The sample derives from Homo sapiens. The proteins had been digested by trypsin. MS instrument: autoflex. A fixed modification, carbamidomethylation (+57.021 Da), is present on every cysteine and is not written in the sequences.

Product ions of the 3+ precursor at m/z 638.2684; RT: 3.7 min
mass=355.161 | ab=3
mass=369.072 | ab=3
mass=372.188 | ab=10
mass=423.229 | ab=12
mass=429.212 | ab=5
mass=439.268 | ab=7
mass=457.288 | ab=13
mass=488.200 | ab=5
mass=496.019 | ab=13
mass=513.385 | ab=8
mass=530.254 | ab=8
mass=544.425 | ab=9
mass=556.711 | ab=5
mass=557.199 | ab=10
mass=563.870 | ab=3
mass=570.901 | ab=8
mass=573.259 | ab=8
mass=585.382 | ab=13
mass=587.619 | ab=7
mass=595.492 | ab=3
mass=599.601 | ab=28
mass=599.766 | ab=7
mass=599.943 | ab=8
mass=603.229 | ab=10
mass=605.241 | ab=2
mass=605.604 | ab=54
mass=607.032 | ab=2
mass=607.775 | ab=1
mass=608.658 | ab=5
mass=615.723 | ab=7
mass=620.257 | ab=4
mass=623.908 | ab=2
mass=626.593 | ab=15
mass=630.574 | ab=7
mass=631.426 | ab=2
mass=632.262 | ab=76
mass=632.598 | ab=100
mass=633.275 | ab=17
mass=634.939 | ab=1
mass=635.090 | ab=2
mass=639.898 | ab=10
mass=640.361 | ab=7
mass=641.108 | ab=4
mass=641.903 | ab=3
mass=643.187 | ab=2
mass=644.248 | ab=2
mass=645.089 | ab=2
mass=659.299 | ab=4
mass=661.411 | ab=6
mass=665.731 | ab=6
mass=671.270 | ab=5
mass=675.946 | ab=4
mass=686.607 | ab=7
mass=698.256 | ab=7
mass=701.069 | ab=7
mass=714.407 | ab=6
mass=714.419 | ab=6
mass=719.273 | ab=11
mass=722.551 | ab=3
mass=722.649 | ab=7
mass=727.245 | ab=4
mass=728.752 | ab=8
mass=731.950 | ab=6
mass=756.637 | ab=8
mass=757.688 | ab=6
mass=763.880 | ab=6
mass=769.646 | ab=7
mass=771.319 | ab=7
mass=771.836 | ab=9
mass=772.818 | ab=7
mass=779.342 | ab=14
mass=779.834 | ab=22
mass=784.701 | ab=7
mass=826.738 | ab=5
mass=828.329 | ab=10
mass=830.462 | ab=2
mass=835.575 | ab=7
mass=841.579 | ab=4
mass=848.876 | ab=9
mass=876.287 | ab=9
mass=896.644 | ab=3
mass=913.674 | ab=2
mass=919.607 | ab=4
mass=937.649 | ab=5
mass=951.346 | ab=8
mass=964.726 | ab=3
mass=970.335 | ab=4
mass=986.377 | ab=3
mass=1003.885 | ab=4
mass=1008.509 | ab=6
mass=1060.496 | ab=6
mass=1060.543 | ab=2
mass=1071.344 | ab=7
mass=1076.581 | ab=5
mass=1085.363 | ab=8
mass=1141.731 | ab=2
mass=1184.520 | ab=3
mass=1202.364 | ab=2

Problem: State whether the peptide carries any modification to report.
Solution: Yes: phosphorylation on S5.

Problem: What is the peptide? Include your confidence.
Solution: EKNGS(+79.97)EEDDDEKPGKR - 99%

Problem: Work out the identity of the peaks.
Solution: 632.598 -> precursor-NH3+++, 632.262 -> precursor-H2O+++, 605.604 -> precursor-H3PO4+++, 779.342 -> y14-H3PO4++, 457.288 -> y4+, 585.382 -> y5+, 828.329 -> y14++, 372.188 -> b3+, 728.752 -> b12++, 530.254 -> y9++, 615.723 -> b11-H3PO4++, 771.319 -> y13++, 714.419 -> y6+, 488.200 -> internal DDEK, 429.212 -> b4+, 659.299 -> y11++, 355.161 -> b3-NH3+, 986.377 -> b9-H3PO4+

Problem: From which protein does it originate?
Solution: Ubinuclein-2 (UBN2, Q6ZU65), residues 580 to 595.

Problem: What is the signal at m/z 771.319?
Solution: The ion observed at m/z 771.319 is y13++. It represents the last 13 residues (GSEEDDDEKPGKR), charge 2+.